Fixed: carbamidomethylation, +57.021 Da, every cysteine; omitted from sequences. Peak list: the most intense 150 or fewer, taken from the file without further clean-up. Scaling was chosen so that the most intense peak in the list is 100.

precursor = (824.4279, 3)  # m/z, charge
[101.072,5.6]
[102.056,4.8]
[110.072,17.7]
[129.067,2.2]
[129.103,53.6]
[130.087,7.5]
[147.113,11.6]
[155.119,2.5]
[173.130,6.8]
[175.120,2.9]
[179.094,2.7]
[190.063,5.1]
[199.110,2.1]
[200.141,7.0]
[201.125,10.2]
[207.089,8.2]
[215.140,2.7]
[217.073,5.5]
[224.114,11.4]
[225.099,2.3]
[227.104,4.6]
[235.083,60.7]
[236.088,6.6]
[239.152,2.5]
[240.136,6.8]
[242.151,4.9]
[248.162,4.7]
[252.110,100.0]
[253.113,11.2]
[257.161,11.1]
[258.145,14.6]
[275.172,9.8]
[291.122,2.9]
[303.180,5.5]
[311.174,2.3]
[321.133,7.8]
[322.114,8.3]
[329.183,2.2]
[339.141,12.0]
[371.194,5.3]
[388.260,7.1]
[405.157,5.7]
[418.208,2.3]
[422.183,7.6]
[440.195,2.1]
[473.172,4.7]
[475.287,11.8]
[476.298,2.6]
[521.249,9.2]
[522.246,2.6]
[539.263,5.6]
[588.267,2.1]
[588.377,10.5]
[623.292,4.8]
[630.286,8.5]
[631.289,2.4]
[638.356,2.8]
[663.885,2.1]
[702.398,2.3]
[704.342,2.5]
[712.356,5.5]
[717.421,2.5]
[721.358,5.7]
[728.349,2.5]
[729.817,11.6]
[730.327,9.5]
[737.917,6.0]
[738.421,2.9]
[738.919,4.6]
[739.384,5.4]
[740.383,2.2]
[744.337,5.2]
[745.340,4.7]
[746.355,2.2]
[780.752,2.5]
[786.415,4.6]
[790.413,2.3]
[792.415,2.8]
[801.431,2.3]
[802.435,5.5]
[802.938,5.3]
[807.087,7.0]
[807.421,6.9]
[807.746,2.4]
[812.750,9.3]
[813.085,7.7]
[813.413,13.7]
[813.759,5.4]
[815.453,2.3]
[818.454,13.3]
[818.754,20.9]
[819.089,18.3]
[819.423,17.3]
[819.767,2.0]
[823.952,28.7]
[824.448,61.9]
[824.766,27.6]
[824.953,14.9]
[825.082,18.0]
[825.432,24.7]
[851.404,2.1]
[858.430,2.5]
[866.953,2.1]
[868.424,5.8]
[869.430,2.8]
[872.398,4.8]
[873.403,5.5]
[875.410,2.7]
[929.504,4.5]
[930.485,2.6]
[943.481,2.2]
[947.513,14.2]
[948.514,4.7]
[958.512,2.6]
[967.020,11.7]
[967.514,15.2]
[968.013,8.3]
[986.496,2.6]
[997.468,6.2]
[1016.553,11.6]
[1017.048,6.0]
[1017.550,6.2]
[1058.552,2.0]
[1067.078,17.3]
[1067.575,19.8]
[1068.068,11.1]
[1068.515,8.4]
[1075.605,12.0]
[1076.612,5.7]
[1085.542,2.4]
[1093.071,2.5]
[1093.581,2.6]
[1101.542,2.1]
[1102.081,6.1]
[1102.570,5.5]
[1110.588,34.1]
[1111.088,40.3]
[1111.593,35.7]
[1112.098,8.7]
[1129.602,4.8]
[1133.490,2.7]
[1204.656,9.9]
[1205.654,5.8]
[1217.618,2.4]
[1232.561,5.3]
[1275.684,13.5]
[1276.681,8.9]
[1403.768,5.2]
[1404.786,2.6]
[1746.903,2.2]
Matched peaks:
147.113 y1
275.172 y2
388.260 y3
475.287 y4
588.377 y5
717.421 y6
818.454 y7
947.513 y8
1075.605 y9
1204.656 y10
1275.684 y11
638.356 y11++
1403.768 y12
702.398 y12++
737.917 y13++
802.435 y14++
866.953 y15++
967.020 y17++
1016.553 y18++
1067.078 y19++
1110.588 y20++
786.415 y21+++
252.110 b2
339.141 b3
440.195 b4
539.263 b5
739.384 b7
868.424 b8
997.468 b9
1068.515 b10
129.103 y1-H2O
130.087 y1-NH3
257.161 y2-H2O
258.145 y2-NH3
801.431 y7-NH3
929.504 y8-H2O
930.485 y8-NH3
858.430 y15-NH3++
958.512 y17-NH3++
1058.552 y19-NH3++
1102.081 y20-NH3++
235.083 b2-NH3
321.133 b3-H2O
322.114 b3-NH3
422.183 b4-H2O
521.249 b5-H2O
623.292 b6-NH3
721.358 b7-H2O
851.404 b8-NH3
224.114 a2
818.754 precursor-NH3+++
173.130 internal TV-CO
200.141 internal AK
201.125 internal TV
207.089 internal HS-H2O
225.099 internal HS
242.151 internal LQ
311.174 internal EAK-H2O
329.183 internal EAK
101.072 imm Q
102.056 imm E
110.072 imm H
236.088 b2-NH3 isotope
253.113 b2 isotope
738.421 y13++ isotope
738.919 y13++ 2nd isotope
740.383 b7 isotope
802.938 y14++ isotope
819.089 precursor-NH3+++ isotope
819.423 precursor-NH3+++ 2nd isotope
869.430 b8 isotope
948.514 y8 isotope
967.514 y17++ isotope
968.013 y17++ 2nd isotope
1017.048 y18++ isotope
1017.550 y18++ 2nd isotope
1067.575 y19++ isotope
1068.068 y19++ 2nd isotope
1076.612 y9 isotope
1111.088 y20++ isotope
1111.593 y20++ 2nd isotope
1112.098 y20++ 3rd isotope
1205.654 y10 isotope
1276.681 y11 isotope
Likeliest peptide: NHSTVTVEEAKAEKETELSLQK
Confidence: 0.99
Competing matches: none close
Calculated mass: 2470.2551 Da
Error: +2.7 ppm
Share of listed intensity explained: 69%
Bonds covered: 20 of 21
Observed mass: 2470.262 Da
Stretches of unproven order: T6-V7

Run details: Taxonomy: Homo sapiens. Sample conditions: material: cell line; strain: PEO1. The digest was prepared with trypsin. Which fragmentation method? HCD.